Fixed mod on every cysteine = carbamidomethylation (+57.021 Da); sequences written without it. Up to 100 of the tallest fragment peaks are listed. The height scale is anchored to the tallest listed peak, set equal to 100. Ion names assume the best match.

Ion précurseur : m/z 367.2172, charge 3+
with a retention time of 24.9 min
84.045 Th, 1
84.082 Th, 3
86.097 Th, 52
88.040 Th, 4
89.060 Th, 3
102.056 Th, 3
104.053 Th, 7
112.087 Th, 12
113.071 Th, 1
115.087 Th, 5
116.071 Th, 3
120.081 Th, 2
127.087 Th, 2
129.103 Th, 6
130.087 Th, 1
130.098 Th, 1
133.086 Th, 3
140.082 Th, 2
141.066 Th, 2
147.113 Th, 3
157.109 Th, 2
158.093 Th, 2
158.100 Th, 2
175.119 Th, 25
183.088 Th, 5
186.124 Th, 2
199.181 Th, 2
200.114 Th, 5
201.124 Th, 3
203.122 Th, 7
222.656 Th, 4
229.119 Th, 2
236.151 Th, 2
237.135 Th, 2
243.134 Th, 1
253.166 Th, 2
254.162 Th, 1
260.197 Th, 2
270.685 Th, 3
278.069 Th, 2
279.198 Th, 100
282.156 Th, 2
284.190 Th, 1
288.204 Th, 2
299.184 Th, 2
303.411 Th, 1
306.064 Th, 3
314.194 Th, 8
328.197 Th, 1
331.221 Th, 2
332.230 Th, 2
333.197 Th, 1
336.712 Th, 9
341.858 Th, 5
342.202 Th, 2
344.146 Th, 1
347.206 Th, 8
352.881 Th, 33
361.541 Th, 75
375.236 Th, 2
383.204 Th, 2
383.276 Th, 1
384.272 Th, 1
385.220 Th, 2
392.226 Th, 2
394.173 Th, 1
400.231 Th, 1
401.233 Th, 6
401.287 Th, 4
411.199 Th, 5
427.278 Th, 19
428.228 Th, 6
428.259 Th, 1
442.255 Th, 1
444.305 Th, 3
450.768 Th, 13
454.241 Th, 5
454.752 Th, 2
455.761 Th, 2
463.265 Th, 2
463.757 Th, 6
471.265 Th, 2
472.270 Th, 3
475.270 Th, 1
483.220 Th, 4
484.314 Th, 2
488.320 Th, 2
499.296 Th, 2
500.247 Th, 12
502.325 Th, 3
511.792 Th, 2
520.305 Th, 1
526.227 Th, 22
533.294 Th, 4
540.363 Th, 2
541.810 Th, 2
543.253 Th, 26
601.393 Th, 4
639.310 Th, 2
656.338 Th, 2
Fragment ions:
  175.119 y1 +R
  331.221 y2 +R
  444.305 y3 +L
  222.656 y3 2+
  279.198 y4 2+ +I
  336.712 y5 2+ +D
  401.233 y6 2+ +E
  450.768 y7 2+ +V
  200.114 b1 +(carb)-R
  299.184 b2 +V
  428.228 b3 +E
  543.253 b4 +D
  656.338 b5 +I
  463.265 b7 2+ +LR
  157.109 y1-H2O
  158.093 y1-NH3
  314.194 y2-NH3
  427.278 y3-NH3
  540.363 y4-NH3
  270.685 y4-NH3 2+
  328.197 y5-NH3 2+
  392.226 y6-H2O 2+
  442.255 y7-NH3 2+
  282.156 b2-NH3
  411.199 b3-NH3
  526.227 b4-NH3
  639.310 b5-NH3
  454.752 b7-NH3 2+
  400.231 a3
  361.541 p-NH3 3+
  201.124 internal VE-CO
  229.119 internal VE
  342.202 internal DIL
  344.146 internal VED
  383.276 internal ILR
  84.045 immonium E-H2O
  86.097 immonium L/I
  88.040 immonium D
  102.056 immonium E
  112.087 immonium R-NH3
Proposed peptide: (carb)-RVEDILRR, probability 85%
Mods: carbamylation on the N-terminus
Formula: C45H82N18O14
Calculated monoisotopic mass: 1098.6258 Da
Share of listed intensity explained: 69%
Cleavages seen: 7 of 7
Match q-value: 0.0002
Protein match: Uroporphyrinogen decarboxylase (hemE, A0A0S4KT23)
Species: Candidatus Nitrospira

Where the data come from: The specimen is from Candidatus Nitrospira inopinata. The proteins had been digested by trypsin. Mass spectrometer: Q Exactive HF. Fragmentation method: HCD.